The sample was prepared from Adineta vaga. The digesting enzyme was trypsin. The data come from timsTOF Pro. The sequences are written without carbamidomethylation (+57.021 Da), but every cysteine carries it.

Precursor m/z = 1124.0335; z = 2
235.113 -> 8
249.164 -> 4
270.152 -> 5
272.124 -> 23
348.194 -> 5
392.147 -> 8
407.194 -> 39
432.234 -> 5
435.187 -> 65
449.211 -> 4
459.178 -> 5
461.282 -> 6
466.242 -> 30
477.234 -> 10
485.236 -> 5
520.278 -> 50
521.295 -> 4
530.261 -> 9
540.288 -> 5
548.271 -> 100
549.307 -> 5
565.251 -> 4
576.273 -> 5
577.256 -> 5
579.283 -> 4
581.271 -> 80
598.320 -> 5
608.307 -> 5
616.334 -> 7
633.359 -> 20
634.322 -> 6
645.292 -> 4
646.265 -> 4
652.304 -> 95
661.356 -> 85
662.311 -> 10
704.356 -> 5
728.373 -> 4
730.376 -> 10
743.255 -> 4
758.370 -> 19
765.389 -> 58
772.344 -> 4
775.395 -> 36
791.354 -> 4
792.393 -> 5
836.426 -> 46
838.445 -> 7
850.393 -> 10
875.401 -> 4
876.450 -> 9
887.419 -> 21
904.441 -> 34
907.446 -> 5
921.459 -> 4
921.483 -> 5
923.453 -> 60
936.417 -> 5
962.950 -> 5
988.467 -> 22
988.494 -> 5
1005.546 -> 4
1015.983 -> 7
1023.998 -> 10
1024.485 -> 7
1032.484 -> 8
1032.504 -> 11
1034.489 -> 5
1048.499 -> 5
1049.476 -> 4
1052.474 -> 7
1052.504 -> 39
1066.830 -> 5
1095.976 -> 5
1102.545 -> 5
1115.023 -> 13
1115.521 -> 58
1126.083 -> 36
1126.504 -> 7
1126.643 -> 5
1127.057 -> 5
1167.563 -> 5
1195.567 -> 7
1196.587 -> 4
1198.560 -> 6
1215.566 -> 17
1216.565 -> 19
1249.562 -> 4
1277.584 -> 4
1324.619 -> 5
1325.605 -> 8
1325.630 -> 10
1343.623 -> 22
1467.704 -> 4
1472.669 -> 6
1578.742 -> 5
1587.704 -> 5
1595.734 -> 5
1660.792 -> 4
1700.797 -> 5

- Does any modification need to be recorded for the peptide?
  No, none to report.

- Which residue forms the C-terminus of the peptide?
  R = arginine.

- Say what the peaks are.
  {"b(5)": 548.271, "y(5)": 652.304, "b(6)": 661.356, "y(4)": 581.271, "b(4)": 435.187, "y(8)": 923.453, "y(6)": 765.389, "precursor-NH3²⁺": 1115.521, "a(5)": 520.278, "y(7)": 836.426, "y(9)": 1052.504, "a(4)": 407.194, "b(7)": 775.395, "b(8)": 904.441, "y(3)": 466.242, "b(3)": 272.124, "y(16)²⁺": 988.467, "y(11)": 1343.623, "b(8)-NH3": 887.419, "a(6)": 633.359, "b(7)-NH3": 758.370, "y(10) M+1": 1216.565, "y(10)": 1215.566, "precursor-H2O²⁺": 1115.023, "b(9)": 1032.504, "internal-EAYI": 477.234, "y(14)²⁺": 850.393, "y(17)²⁺": 1023.998, "a(8)": 876.450, "b(5)-H2O": 530.261, "y(11)-H2O": 1325.605, "b(10)": 1195.567, "y(12)": 1472.669, "internal-LNEQ": 485.236, "internal-AYI": 348.194, "b(11)": 1324.619, "b(14)-NH3": 1578.742, "a(10)": 1167.563, "y(9)-H2O": 1034.489, "b(14)": 1595.734, "y(3)-NH3": 449.211}

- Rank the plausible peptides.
  AEAYILNEQYESALADYQR [99%]